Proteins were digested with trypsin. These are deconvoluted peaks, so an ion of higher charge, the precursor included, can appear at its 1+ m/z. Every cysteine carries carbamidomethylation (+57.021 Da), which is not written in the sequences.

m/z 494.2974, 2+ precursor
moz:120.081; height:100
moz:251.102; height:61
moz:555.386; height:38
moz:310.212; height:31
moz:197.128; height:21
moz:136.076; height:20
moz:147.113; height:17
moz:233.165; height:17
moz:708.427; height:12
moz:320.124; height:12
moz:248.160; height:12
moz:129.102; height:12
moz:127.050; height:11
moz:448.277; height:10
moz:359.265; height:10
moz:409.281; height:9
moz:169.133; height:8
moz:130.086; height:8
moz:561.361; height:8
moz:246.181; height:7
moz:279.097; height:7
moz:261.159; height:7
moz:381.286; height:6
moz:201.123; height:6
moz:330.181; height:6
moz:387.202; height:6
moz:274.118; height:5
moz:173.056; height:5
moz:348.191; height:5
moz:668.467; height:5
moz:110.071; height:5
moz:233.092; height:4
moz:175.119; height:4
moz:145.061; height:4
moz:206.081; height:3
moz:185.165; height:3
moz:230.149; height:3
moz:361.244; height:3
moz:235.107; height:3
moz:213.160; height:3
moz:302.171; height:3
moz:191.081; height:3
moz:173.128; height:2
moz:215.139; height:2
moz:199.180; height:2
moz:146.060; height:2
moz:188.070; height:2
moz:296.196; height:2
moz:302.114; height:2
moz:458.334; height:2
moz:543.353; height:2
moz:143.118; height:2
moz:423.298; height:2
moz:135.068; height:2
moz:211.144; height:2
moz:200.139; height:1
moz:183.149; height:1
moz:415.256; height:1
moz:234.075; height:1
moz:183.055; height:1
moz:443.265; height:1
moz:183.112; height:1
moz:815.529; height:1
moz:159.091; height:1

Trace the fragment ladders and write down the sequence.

The uncharged mass of the precursor at m/z 494.2974 (2+) is 986.580 Da.

y ions in order from the C-terminus, measured from water plus a proton (19.018):
y1 147.113: +128.095 = K
y2 246.181: +99.068 = V
y3 359.265: +113.084 = L/I
y4 458.334: +99.069 = V
y5 555.386: +97.052 = P
y6 668.467: +113.081 = L/I
Between the last y ion and the whole peptide (MH+): 319.12 = an open gap

For the b series, read from the N-terminus and start from a proton (1.007):
b2 173.056: +172.049 = a gap that may be D + G (this step gives no order)
b3 320.124: +147.068 = F

Sequence with mass gaps: {172.049}FLPVLVK. L is written for L/I.

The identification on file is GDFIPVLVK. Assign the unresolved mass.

172.049: GD, 172.048 by calculation
The whole peptide comes to 986.580 Da, against 986.580 measured.

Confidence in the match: 99%
Marked peaks:
m/z 147.113: y1
m/z 246.181: y2
m/z 359.265: y3
m/z 458.334: y4
m/z 555.386: y5
m/z 668.467: y6
m/z 173.056: b2
m/z 320.124: b3
m/z 129.102: y1-H2O
m/z 130.086: y1-NH3
m/z 302.114: b3-H2O
m/z 145.061: a2
m/z 310.212: int IPV
m/z 409.281: int PVLV
m/z 423.298: int IPVL
m/z 120.081: imm(F)